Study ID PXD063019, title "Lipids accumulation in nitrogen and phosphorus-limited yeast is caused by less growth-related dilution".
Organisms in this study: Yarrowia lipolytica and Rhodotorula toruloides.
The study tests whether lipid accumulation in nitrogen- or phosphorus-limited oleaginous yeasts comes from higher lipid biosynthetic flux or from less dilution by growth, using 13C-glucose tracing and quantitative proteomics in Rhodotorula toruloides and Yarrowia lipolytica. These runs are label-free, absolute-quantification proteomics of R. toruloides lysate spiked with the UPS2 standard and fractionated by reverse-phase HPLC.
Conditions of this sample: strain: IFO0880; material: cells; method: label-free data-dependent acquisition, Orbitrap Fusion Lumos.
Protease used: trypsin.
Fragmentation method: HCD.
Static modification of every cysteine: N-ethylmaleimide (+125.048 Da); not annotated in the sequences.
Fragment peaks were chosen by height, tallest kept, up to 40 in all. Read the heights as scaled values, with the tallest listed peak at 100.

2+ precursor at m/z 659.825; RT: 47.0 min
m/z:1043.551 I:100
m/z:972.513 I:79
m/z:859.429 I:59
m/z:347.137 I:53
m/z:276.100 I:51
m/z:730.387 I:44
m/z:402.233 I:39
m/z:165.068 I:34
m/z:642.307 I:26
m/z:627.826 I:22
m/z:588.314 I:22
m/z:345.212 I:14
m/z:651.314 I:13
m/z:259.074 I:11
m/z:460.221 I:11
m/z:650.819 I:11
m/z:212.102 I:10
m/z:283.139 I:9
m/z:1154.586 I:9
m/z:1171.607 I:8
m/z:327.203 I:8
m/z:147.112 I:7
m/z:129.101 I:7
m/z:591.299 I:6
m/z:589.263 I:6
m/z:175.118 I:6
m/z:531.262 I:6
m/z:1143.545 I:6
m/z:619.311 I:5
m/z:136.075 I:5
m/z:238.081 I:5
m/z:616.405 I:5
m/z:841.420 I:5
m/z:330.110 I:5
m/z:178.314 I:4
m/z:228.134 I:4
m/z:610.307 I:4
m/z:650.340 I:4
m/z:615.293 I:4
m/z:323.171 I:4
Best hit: M(ox)QALEAAWGPTK (0.99)
Mods: oxidation on M1; Chemical formula: C58H91N15O18S; Calculated monoisotopic mass: 1317.6387 Da; Protein: BY PROTMAP: gi|472581364|gb|EMS19103.1| DnaJ family protein [Rhodosporidium toruloides NP11] gi|647395449|emb|CDR36869.1| RHTO0S02e07910g1_1 [Rhodosporidium toruloides] (FGENESH: predicted gene_8.242, A0A0K3CMW5); Species: Rhodotorula toruloides; Observed mass: 1317.635 Da; Order not shown by the fragments: P10-T11
What each peak is: 1043.551 y10, 972.513 y9, 859.429 y8, 347.137 b3, 276.100 b2, 730.387 y7, 402.233 y4, 627.826 p-64^2, 588.314 y5, 345.212 y3, 651.314 p-17^2, 259.074 b2-17, 460.221 b4, 650.819 p-18^2, 212.102 b2-64, 283.139 b3-64, 1154.586 y11-17, 1171.607 y11, 327.203 y3-18, 147.112 y1, 129.101 y1-18, 589.263 b5, 841.420 y8-18, 330.110 b3-17